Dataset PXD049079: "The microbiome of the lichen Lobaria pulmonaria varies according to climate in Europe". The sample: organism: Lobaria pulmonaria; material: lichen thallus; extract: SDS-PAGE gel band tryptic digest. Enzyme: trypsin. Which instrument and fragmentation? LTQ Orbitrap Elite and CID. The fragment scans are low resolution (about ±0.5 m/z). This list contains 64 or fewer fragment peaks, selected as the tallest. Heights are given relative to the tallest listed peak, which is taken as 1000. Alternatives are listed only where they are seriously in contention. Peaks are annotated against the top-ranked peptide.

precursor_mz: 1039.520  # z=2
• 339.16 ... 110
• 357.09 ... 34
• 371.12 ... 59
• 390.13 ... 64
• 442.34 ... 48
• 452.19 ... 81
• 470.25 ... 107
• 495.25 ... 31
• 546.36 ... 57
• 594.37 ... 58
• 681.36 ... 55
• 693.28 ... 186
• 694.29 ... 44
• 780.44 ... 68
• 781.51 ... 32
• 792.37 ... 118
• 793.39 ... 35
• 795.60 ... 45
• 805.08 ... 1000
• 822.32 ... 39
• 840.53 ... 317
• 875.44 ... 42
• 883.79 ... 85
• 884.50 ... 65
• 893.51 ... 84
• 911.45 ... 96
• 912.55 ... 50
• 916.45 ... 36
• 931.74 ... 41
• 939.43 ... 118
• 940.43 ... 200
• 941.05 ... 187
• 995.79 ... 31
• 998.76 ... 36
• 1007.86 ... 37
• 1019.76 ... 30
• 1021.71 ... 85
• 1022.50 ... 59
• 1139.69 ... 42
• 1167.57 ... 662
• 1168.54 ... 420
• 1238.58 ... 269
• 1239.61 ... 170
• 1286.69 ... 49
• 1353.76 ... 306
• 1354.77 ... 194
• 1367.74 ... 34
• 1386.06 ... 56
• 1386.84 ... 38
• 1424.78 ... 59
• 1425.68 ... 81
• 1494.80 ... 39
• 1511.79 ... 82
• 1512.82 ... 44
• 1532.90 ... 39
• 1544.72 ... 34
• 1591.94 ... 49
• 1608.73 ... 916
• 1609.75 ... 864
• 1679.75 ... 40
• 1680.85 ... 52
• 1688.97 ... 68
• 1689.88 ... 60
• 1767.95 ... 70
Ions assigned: [(390.13, "y3"), (546.36, "y5"), (693.28, "y6"), (792.37, "y7"), (939.43, "y8"), (1167.57, "y10"), (1238.58, "y11"), (1353.76, "y12"), (1424.78, "y13"), (1511.79, "y14"), (1608.73, "y15"), (805.08, "y15++"), (1679.75, "y16"), (883.79, "y17++"), (940.43, "y18++"), (470.25, "b5"), (911.45, "b10"), (1139.69, "b12"), (1286.69, "b13"), (1688.97, "b17"), (452.19, "b5-H2O"), (822.32, "b9-H2O"), (893.51, "b10-H2O"), (1367.74, "b14-H2O"), (442.34, "a5"), (840.53, "b9 or y16++"), (694.29, "y6 iso1"), (793.39, "y7 iso1"), (912.55, "b10 iso1"), (1168.54, "y10 iso1"), (1239.61, "y11 iso1"), (1354.77, "y12 iso1"), (1512.82, "y14 iso1"), (1609.75, "y15 iso1"), (1680.85, "y16 iso1"), (1689.88, "b17 iso1")]
Best hit: VVISAPSADAPMFVM[Oxidation]GVNEK (0.99)
Monoisotopic mass: 2077.0224 Da
Intensity explained: 82%
Bond coverage: 14 of 19
Precursor neutral mass: 2077.025 Da